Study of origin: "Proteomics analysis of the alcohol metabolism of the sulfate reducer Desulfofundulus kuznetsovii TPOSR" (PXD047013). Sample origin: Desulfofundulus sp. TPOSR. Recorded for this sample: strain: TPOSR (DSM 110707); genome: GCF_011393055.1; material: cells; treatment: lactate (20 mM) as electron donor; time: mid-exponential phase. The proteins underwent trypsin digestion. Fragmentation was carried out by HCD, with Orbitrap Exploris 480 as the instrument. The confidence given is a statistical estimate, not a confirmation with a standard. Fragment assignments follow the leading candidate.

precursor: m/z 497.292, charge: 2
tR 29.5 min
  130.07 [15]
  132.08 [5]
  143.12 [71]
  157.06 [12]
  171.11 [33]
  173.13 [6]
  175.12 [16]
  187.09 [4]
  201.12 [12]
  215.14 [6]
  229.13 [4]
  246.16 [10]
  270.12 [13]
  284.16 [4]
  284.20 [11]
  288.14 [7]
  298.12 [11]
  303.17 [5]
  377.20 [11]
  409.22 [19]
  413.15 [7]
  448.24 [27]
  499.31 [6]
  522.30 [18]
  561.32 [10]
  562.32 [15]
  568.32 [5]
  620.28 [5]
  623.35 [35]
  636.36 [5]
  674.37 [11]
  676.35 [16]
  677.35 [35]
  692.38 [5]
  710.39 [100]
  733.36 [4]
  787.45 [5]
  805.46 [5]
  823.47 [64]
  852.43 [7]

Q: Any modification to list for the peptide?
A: No modification to report.

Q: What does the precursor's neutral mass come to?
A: From (m/z − 1.00728) × 2 we get 992.569 Da.

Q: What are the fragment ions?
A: y1 +R at 175.12; y2 +A at 246.16; y3 +Y at 409.22; y4 +I at 522.30; y5 +T at 623.35; y6 +S at 710.39; y7 +L at 823.47; b2 +GI at 171.11; b3 +L at 284.20; y2-NH3 at 229.13; y5-H2O++ at 303.17; y6-H2O at 692.38; y7-H2O at 805.46; a2 at 143.12; internal LS-CO at 173.13; internal LS at 201.12; internal TI at 215.14

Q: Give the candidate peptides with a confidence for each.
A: GILSTIYAR, near certain, 99%
Likely co-fragmented peptide: EWDLAMAR, charge 2, m/z 496.24; its peaks: y3 at 377.20; y4 at 448.24; y5 at 561.32; y6 at 676.35